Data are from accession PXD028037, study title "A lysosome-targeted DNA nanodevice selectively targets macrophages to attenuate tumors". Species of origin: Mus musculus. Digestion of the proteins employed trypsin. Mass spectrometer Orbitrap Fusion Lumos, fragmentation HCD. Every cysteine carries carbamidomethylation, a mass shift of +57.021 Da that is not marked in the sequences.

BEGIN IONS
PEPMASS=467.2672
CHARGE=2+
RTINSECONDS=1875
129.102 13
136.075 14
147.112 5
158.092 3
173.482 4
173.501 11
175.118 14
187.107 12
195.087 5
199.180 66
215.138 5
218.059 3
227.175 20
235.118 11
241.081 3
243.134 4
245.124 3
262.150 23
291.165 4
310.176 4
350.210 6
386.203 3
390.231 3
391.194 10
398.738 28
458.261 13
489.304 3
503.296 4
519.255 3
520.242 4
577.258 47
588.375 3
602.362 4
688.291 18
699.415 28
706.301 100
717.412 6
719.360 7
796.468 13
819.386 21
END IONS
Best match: HPPVQLSR, 99%
Mods: none
Calculated mass: 932.5192 Da
Error: +0.7 ppm
From protein: Procollagen galactosyltransferase 1 (Colgalt1, Q8K297)
Location: 314-321
Observed mass: 932.520 Da
Residues the ladder does not order: Q5-L6
Interpreted peaks:
158.092  y1-NH3
175.118  y1
235.118  b2
245.124  y2-NH3
262.150  y2
350.210  y6(2+)
390.231  y7-NH3(2+)
398.738  y7(2+)
458.261  p-H2O(2+)
503.296  y4
602.362  y5
699.415  y6
796.468  y7